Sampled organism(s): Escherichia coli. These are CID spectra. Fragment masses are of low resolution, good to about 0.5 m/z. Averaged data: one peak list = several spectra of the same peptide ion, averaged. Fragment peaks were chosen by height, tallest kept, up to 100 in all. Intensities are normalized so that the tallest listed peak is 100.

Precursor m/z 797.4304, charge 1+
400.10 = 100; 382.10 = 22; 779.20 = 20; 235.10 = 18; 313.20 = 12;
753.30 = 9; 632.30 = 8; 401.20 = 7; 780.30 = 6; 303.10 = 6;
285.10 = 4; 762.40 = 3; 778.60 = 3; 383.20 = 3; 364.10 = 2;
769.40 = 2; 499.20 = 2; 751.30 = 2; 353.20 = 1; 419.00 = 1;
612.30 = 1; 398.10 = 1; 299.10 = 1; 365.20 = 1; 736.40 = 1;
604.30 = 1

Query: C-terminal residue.
Phenylalanine [F].

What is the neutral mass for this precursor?
Computed: 796.423 Da. Method: (m/z − 1.00728) × 1.

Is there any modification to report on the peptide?
No reportable modification.

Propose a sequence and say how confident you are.
ANLVPHF
Estimated confidence: 99%

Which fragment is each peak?
285.10 [y_2-H2O], 303.10 [y_2], 382.10 [y_3-H2O], 383.20 [y_3-H2O isotope], 400.10 [y_3], 401.20 [y_3 isotope], 632.30 [b_6]

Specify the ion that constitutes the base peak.
m/z 400.10 is identified as y_3, representing the last 3 residues (PHF), charge 1+.

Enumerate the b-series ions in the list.
b6.

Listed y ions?
y2 and y3.